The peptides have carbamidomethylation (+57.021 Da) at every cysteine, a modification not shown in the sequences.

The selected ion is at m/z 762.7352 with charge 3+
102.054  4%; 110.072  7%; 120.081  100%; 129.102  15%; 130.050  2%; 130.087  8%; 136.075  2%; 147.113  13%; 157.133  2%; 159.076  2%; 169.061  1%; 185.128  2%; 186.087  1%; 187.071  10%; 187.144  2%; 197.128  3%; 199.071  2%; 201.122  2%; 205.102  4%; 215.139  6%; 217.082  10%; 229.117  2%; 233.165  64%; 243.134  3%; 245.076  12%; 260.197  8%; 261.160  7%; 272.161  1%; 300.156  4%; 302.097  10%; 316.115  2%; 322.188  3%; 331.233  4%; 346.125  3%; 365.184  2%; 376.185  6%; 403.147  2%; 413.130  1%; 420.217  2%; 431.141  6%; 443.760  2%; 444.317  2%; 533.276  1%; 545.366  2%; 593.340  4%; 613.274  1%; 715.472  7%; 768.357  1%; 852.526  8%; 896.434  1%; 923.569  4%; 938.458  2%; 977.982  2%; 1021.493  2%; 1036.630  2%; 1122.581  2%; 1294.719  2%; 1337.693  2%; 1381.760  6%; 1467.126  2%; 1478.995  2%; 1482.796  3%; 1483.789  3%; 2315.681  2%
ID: FIDEGELTSEEIAHGLTLAIK [99%]
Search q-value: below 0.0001 | Measured neutral mass: 2285.184 Da | Stretches of unproven order: F1-I2, E4-L7, E10-I12, G15-L16
Peak identities:
imm(E)	102.05
imm(H)	110.07
imm(F)	120.08
y1-H2O	129.10
y1-NH3	130.09
y1	147.11
int(IA-CO)	157.13
int(EG-CO)	159.08
int(EG-H2O)	169.06
int(IA)	185.13
int(EG)	187.07
int(LT-CO)	187.14
int(LT-H2O)	197.13
int(SE-H2O)	199.07
int(ID-CO)	201.12
int(LT)	215.14
int(SE)	217.08
int(ID)	229.12
a2	233.17
int(EL)	243.13
int(DE)	245.08
y2	260.20
b2	261.16
int(GLT)	272.16
int(GEL)	300.16
int(DEG)	302.10
int(EGE)	316.12
int(IAH)	322.19
y3	331.23
int(SEE)	346.13
b3	376.19
int(DEGE)	431.14
y4	444.32
y5	545.37
y7	715.47
y8	852.53
y9	923.57
y12	1294.72
y13	1381.76
y14	1482.80
y14 iso1	1483.79

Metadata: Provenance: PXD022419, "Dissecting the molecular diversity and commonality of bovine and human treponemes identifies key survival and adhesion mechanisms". Digested with trypsin. The instrument was Q Exactive.